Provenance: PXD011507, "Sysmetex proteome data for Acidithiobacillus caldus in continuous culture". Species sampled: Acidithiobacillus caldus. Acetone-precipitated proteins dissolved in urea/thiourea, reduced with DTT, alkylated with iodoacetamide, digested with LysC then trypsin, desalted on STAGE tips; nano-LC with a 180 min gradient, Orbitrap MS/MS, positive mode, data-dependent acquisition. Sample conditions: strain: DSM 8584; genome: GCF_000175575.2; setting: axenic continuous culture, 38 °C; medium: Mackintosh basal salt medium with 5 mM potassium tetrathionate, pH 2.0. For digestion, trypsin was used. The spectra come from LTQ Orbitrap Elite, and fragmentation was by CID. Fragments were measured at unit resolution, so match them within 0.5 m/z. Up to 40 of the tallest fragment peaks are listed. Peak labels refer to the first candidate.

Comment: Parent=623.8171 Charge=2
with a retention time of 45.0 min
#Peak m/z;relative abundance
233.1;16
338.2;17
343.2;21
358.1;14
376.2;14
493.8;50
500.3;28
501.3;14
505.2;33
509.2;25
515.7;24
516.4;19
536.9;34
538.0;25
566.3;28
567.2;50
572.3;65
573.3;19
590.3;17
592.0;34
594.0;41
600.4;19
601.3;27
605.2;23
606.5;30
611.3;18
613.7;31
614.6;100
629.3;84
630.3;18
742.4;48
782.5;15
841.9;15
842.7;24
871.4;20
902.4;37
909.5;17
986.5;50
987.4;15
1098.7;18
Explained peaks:
338.2  y2+ +YR
572.3  y4+ +PH
629.3  y5+ +G
742.4  y6+ +L
871.4  y7+ +E
986.5  y8+ +D
493.8  y8++
567.2  y9++ +F
376.2  b3+ +LFD
505.2  b4+ +E
909.5  b8+
536.9  b9++ +Y
611.3  y5-H2O+
358.1  b3-H2O+
600.4  b5-H2O+
233.1  a2+
590.3  a5+
614.6  precursor-H2O++
573.3  y4+ iso1
630.3  y5+ iso1
987.4  y8+ iso1
Top candidate: LFDELGPHYR
Estimated confidence: 99%
Molecular formula: C58H83N15O16; Explained intensity: 60%; Source protein: Large ribosomal subunit protein bL17 (rplQ, A0A1E7YTW0); Species: Acidithiobacillus caldus; Observed mass: 1245.620 Da; Order not fixed by the main ion series: P7-H8